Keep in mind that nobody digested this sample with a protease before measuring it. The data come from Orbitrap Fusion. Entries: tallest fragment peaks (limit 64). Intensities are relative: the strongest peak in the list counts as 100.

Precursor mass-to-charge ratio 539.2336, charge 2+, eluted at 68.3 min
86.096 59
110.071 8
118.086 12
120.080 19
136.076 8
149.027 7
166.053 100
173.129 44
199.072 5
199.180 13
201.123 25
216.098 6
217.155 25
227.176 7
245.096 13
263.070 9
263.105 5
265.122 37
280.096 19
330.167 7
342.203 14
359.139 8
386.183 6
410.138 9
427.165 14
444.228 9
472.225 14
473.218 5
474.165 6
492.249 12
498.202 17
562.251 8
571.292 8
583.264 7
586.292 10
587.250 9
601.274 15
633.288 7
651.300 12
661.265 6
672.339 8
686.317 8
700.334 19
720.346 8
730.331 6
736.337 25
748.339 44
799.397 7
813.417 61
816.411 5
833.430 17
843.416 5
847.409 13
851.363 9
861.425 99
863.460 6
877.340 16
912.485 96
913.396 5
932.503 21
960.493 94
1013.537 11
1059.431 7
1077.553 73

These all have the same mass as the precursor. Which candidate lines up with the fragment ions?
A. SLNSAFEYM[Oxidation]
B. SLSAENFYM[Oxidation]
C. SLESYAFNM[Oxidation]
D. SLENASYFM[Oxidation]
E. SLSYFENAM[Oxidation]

SLESYAFNM[Oxidation], labeled C. Totals of matched b and y ions: 3 for A, 3 for B, 9 for C, 4 for D and 3 for E.

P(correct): 99%
Peaks accounted for: 166.053: y1 +M[Oxidation], 280.096: y2 +N, 427.165: y3 +F, 498.202: y4 +A, 661.265: y5 +Y, 877.340: y7 +ES, 201.123: b2 +SL, 330.167: b3 +E, 651.300: b6 +SYA, 216.098: y2-CH4SO, 263.070: y2-NH3, 410.138: y3-NH3, 562.251: b5-H2O, 633.288: b6-H2O, 173.129: a2, 86.096: L/I immonium, 120.080: F immonium, 136.076: Y immonium